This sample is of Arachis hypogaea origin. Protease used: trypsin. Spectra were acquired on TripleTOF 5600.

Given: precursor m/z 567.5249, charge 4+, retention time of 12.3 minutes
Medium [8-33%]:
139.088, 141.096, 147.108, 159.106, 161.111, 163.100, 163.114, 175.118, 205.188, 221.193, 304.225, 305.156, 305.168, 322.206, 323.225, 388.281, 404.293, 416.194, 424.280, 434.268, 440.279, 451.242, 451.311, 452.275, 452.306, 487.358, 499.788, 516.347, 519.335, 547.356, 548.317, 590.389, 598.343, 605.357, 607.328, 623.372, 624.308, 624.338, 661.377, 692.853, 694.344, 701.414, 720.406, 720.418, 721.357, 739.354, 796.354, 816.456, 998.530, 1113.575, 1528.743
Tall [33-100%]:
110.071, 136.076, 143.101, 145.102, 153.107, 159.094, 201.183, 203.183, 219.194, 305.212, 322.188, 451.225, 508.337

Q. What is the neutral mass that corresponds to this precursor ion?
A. The neutral mass is 2266.070 Da, from (m/z − 1.00728) × 4.

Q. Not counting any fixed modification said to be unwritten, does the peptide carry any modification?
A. Yes. Modification list: an iTRAQ 8-plex tag on the N-terminus, an iTRAQ 8-plex tag on K11 and deamidation on N12.

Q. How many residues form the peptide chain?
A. The peptide has 15 residues.

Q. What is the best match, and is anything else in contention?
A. (itraq8)-FDGDGSGDVDK(itraq8)N(deam)EFR - 0.99

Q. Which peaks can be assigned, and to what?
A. y1 (175.118), y2-NH3 (305.156), intact tag (305.212), y2 (322.188), a1 (424.280), y3 (451.225), b1 (452.275), y5^2+ (499.788), b3 (624.338), y9^2+ (692.853), b4-H2O (721.357), b4 (739.354), y6 (1113.575), y11 (1528.743)

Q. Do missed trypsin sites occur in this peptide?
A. 1, after K11.

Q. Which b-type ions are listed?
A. b1, b3 and b4.

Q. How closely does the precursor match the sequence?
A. m/z (calc) = 567.5314; error = -11.4 ppm.